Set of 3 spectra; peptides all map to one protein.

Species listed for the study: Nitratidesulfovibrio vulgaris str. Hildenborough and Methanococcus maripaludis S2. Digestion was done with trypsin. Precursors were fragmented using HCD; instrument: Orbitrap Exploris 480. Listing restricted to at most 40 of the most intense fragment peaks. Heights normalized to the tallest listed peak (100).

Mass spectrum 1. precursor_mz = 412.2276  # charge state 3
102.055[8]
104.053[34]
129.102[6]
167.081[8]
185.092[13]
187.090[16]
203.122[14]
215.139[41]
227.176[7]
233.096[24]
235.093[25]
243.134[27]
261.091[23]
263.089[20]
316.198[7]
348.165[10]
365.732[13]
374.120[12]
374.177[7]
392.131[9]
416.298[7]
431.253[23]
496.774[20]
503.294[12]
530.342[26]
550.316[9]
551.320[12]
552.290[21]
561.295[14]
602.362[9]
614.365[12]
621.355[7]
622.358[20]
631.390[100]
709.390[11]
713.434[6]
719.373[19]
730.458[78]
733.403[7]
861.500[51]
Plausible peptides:
1. IEMMVTNLRK, 0.99
Peak identities:
102.055[8] <imm(E)>
104.053[34] <imm(M)>
129.102[6] <y1-H2O>
167.081[8] <n/a>
185.092[13] <n/a>
187.090[16] <n/a>
203.122[14] <n/a>
215.139[41] <a2>
227.176[7] <n/a>
233.096[24] <int(EM-CO)>
235.093[25] <int(MM-CO)>
243.134[27] <b2>
261.091[23] <int(EM)>
263.089[20] <int(MM)>
316.198[7] <y5^2>
348.165[10] <n/a>
365.732[13] <y6^2>
374.120[12] <int(EMM-H2O)>
374.177[7] <b3>
392.131[9] <int(EMM)>
416.298[7] <y3>
431.253[23] <y7^2>
496.774[20] <y8^2>
503.294[12] <n/a>
530.342[26] <y4>
550.316[9] <n/a>
551.320[12] <n/a>
552.290[21] <y9-H2O^2>
561.295[14] <y9^2>
602.362[9] <n/a>
614.365[12] <y5-NH3>
621.355[7] <n/a>
622.358[20] <n/a>
631.390[100] <y5>
709.390[11] <n/a>
713.434[6] <y6-NH3>
719.373[19] <n/a>
730.458[78] <y6>
733.403[7] <n/a>
861.500[51] <y7>

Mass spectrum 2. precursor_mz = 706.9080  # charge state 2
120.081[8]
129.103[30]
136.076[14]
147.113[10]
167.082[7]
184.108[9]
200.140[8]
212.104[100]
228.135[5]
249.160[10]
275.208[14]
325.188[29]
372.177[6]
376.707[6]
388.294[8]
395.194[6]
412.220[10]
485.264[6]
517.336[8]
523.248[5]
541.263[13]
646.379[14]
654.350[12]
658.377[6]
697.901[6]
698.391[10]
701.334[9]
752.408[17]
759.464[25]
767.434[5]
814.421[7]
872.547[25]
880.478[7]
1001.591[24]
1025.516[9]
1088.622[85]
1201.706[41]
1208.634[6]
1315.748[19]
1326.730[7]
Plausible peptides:
1. PNISEIIEEIKK, 0.99
Peak identities:
120.081[8] <n/a>
129.103[30] <y1-H2O>
136.076[14] <n/a>
147.113[10] <y1>
167.082[7] <n/a>
184.108[9] <a2>
200.140[8] <int(NI-CO)>
212.104[100] <b2>
228.135[5] <int(NI)>
249.160[10] <n/a>
275.208[14] <y2>
325.188[29] <b3>
372.177[6] <int(IEE)>
376.707[6] <n/a>
388.294[8] <y3>
395.194[6] <b4-NH3>
412.220[10] <b4>
485.264[6] <int(EIIE)>
517.336[8] <y4>
523.248[5] <b5-H2O>
541.263[13] <b5>
646.379[14] <y5>
654.350[12] <b6>
658.377[6] <y11^2>
697.901[6] <precursor-H2O^2>
698.391[10] <precursor-NH3^2>
701.334[9] <n/a>
752.408[17] <n/a>
759.464[25] <y6>
767.434[5] <b7>
814.421[7] <n/a>
872.547[25] <y7>
880.478[7] <n/a>
1001.591[24] <y8>
1025.516[9] <b9>
1088.622[85] <y9>
1201.706[41] <y10>
1208.634[6] <n/a>
1315.748[19] <y11>
1326.730[7] <n/a>

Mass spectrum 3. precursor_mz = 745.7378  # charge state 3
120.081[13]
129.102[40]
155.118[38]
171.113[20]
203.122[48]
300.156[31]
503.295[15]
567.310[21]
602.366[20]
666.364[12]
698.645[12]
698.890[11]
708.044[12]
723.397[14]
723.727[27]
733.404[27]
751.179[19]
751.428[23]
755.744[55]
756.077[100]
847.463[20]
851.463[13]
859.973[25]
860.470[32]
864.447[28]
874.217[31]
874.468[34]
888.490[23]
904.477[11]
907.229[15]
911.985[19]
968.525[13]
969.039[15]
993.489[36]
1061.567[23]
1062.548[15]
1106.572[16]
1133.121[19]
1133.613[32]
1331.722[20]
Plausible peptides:
1. IGELESKFPKIEMMVTNLR, 0.99
Peak identities:
120.081[13] <imm(F)>
129.102[40] <n/a>
155.118[38] <n/a>
171.113[20] <b2>
203.122[48] <n/a>
300.156[31] <b3>
503.295[15] <y4>
567.310[21] <n/a>
602.366[20] <y5>
666.364[12] <y11^2>
698.645[12] <n/a>
698.890[11] <n/a>
708.044[12] <y18^3>
723.397[14] <n/a>
723.727[27] <n/a>
733.404[27] <y6>
751.179[19] <n/a>
751.428[23] <n/a>
755.744[55] <n/a>
756.077[100] <n/a>
847.463[20] <y14^2>
851.463[13] <n/a>
859.973[25] <n/a>
860.470[32] <n/a>
864.447[28] <y7>
874.217[31] <n/a>
874.468[34] <n/a>
888.490[23] <n/a>
904.477[11] <b8>
907.229[15] <n/a>
911.985[19] <y15^2>
968.525[13] <y16^2>
969.039[15] <n/a>
993.489[36] <y8>
1061.567[23] <y18^2>
1062.548[15] <n/a>
1106.572[16] <y9>
1133.121[19] <n/a>
1133.613[32] <n/a>
1331.722[20] <y11>

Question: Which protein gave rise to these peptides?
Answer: Flagella accessory protein C (flaC, Q6LWP0, Methanococcus maripaludis).

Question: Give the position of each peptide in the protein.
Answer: PNISEIIEEIKK (2-13), IGELESKFPKIEMMVTNLR (59-77), IEMMVTNLRK (69-78).

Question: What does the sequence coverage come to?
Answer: Coverage 17% (32/186 residues).